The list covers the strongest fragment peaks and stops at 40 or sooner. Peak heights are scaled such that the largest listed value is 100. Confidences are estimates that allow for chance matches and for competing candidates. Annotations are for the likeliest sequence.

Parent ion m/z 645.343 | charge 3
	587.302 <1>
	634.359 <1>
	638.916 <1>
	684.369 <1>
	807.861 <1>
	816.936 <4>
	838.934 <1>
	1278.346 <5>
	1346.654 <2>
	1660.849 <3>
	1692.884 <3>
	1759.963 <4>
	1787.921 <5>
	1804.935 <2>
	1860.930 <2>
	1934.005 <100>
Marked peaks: {"b15": 1787.921, "y14": 1692.884, "b11": 1346.654}
Ranking:
  LQEGRQPEHRDVTLQK (0.60)
  something unlisted (0.40)
Observed mass: 1933.007 Da

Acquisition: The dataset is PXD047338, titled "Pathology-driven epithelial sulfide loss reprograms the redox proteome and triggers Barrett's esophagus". Species: Homo sapiens. Sample details: material: esophageal biopsy. Proteolysis was carried out with trypsin. Spectrometer: timsTOF Pro 2.